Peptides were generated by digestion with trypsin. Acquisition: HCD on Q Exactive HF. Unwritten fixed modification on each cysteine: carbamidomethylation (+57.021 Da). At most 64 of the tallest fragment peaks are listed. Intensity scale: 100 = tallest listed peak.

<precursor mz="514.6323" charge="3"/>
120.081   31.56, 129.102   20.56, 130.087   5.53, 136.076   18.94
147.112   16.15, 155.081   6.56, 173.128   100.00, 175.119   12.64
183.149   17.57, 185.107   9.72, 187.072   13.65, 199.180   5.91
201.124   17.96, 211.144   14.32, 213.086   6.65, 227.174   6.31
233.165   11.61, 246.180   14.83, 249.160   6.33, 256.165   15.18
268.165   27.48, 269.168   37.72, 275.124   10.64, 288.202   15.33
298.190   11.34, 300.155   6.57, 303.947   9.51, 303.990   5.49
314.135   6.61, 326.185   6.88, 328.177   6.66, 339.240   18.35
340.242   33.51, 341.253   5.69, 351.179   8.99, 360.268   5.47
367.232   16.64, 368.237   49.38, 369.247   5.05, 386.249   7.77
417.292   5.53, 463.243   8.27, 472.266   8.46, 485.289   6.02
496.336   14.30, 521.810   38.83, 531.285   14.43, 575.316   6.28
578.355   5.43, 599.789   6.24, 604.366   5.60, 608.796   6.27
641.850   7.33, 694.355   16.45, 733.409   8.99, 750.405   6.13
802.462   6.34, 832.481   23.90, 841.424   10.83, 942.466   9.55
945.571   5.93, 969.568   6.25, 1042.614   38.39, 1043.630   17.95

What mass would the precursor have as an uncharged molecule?
M = (m/z − 1.00728) × 3 = 1540.875 Da.

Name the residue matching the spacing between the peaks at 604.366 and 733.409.
They sit 129.043 apart, and that matches glutamate (E) (residue mass 129.043).

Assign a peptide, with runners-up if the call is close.
SLGEIPIVESEIKK (99%)

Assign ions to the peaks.
129.102 is y1-18 | 130.087 is y1-17 | 147.112 is y1 | 173.128 is a2 | 201.124 is b2 | 300.155 is int. LGE | 521.810 is y9^2 | 578.355 is y10^2 | 604.366 is y5 | 733.409 is y6 | 832.481 is y7 | 945.571 is y8 | 1042.614 is y9

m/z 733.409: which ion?
m/z 733.409: y6, the last 6 residues (ESEIKK), charge 1+.

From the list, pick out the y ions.
y1, y5, y6, y7, y8, y9 and y10.